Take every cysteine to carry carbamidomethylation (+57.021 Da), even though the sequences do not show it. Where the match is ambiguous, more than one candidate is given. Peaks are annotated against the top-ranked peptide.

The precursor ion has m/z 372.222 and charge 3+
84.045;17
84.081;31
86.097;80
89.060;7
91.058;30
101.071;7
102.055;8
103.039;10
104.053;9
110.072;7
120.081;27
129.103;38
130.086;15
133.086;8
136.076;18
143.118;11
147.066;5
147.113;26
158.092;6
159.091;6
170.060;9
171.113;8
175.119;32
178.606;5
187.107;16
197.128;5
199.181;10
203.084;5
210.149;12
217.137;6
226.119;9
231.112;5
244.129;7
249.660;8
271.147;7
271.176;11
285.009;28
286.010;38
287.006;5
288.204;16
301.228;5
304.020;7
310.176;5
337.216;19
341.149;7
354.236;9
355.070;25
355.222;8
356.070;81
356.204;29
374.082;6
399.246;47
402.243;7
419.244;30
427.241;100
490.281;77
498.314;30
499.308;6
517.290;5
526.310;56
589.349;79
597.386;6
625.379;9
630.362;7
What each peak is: 175.119 y1+, 288.204 y2+, 419.244 y3+, 490.281 y4+, 589.349 y5+, 356.204 b3+, 178.606 b3++, 427.241 b4+, 526.310 b5+, 625.379 b6+, 158.092 y1-NH3+, 271.176 y2-NH3+, 399.246 a4+, 498.314 a5+, 597.386 a6+, 143.118 int. AV-CO, 171.113 int. AV, 203.084 int. AM, 84.045 imm(Q-NH3), 86.097 imm(L/I), 101.071 imm(Q), 104.053 imm(M)
Leading candidate: RAQAVVAMLR [firm, 99%]
Mods: none
Formula: C47H87N17O12S
Intensity explained: 53%
Cleavages seen: 7 of 9
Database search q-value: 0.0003
Protein match: Major outer membrane protein OmpA (PBR_1963, D8DWD3)
Location: 328-337
Protein's organism: Segatella baroniae
Order not fixed by the main ion series: R1-Q3

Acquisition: Organism of origin: Segatella baroniae B14. Recorded for this sample: strain: B14; material: cells; medium: M2-B. Digestion enzyme: trypsin. Instrument used: Q Exactive HF. Fragmentation used: HCD.